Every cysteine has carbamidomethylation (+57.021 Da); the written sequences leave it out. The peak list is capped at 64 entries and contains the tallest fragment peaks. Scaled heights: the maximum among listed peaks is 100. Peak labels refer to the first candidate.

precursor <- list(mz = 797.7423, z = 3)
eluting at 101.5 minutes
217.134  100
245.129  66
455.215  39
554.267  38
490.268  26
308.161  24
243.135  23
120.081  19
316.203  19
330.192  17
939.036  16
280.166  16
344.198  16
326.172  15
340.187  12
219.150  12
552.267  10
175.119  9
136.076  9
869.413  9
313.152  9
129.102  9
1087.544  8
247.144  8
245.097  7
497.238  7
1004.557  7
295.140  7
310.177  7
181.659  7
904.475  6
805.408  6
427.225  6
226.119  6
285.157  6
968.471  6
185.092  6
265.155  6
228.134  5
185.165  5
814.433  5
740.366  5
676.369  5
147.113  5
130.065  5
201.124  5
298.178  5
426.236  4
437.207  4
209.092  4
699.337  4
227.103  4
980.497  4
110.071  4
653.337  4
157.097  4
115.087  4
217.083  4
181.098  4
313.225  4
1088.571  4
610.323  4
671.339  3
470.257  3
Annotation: y1+ +K = 147.113, y2+ +Y = 310.177, y4+ +PM[Oxidation] = 554.267, y5+ +V = 653.337, y6+ +S = 740.366, y7+ +E = 869.413, y8+ +V = 968.471, b3+ +LGG = 228.134, b5+ +LE = 470.257, b9+ = 814.433, y1-H2O+ = 129.102, y4-CH4SO+ = 490.268, y6-CH4SO+ = 676.369, y7-CH4SO+ = 805.408, y8-CH4SO+ = 904.475, b7-H2O+ = 610.323, b11-H2O+ = 980.497, imm. Y = 136.076
ID: LGGLETGSVPSPSQIVESVPM[Oxidation]YK (high)
Modified residues: oxidation on M21
Elemental formula: C105H171N25O36S
Monoisotopic mass: 2390.2039 Da
Error: +0.5 ppm
Share of listed intensity explained: 21%
Protein: Possible bifunctional enzyme long-chain acyl-CoA synthase and lipase (Rv1683, O33185)
Position in protein: 29-51
Observed mass: 2390.205 Da

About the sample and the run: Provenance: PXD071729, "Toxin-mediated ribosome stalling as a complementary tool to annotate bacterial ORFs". The sample was taken from Mycobacterium tuberculosis H37Rv. Protease for the digest: trypsin. Instrument | Orbitrap Eclipse.